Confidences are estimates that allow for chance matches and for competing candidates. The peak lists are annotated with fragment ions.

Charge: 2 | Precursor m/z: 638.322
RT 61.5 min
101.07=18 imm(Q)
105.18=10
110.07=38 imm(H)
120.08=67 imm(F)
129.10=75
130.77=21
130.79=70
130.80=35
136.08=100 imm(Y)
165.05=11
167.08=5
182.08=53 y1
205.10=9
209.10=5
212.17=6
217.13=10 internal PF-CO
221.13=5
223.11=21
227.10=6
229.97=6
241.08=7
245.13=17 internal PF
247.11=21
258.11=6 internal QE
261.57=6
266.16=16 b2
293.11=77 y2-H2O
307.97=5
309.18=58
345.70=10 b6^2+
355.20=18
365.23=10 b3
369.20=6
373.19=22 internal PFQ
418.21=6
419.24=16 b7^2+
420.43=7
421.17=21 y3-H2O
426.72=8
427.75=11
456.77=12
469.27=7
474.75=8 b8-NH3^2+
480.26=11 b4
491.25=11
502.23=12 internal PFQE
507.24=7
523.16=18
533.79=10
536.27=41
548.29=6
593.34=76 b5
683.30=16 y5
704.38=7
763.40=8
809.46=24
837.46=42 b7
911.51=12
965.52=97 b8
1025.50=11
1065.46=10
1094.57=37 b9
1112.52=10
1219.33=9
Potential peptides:
1. HKVDLPFQEY, 0.99
Molecular formula: C60H86N14O17; Calculated mass: 1274.6295 Da; Share of listed intensity explained: 55%; Cleavages seen: 8 of 9; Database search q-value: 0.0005; Protein match: JmjC domain-containing protein 8 (JMJD8, Q96S16); Measured neutral mass: 1274.629 Da; Order taken from the database: H1-K2

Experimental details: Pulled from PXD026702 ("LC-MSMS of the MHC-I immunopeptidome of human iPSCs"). The sample under study is from Homo sapiens. No digest: the peptides were measured without adding a protease. Spectrometer: Q Exactive HF.